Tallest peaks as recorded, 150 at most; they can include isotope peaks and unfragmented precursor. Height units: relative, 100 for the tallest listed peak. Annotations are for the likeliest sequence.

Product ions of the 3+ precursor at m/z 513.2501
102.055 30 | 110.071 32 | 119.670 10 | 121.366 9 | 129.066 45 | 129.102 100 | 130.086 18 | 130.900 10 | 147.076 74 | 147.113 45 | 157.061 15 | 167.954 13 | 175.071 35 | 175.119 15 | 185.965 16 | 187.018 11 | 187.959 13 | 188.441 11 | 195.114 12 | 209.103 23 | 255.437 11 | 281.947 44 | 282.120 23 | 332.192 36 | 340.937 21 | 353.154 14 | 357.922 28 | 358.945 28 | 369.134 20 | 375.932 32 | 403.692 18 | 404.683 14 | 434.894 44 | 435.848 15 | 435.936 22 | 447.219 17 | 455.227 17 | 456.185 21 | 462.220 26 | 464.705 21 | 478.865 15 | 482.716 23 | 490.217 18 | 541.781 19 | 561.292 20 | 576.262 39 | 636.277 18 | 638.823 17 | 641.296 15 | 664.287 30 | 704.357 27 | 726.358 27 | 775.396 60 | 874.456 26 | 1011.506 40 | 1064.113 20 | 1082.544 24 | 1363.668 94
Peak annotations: y1+ +K = 147.113 | y3+ +GQ = 332.192 | y4+ +N[Deamidated] = 447.219 | y5+ +E = 576.262 | y6+ +K = 704.357 | y7+ +A = 775.396 | y8+ +V = 874.456 | y10++ +AH = 541.781 | y12++ +GH = 638.823 | y13+ +S = 1363.668 | y13+++ = 455.227 | b2+ +SS = 175.071 | b5+ +SGH = 456.185 | b7+ +AH = 664.287 | y1-H2O+ = 129.102 | y1-NH3+ = 130.086 | b2-H2O+ = 157.061 | a2+ = 147.076 | internal HA = 209.103 | internal SGH = 282.120 | internal SGHA = 353.154 | immonium E = 102.055 | immonium H = 110.071
Suggested sequence: SSSGHAHVAKEN[Deamidated]GQK
Confidence in the match: 0.99
Modifications: deamidation on N12; Theoretical neutral mass: 1536.7281 Da; Precursor error: +0.3 ppm; Bond coverage: 10 of 14; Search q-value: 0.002; Source protein: Aspartate-beta-hydroxylase (Asph, A2AL78); Organism: Mus musculus; Order not shown by the fragments: G4-H5, A6-H7, G13-Q14

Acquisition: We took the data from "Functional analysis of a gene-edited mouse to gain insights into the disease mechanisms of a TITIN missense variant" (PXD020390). Biological source: Mus musculus. Experimental condition: material: heart. Enzymatic digestion was performed using trypsin. Recorded on Q Exactive.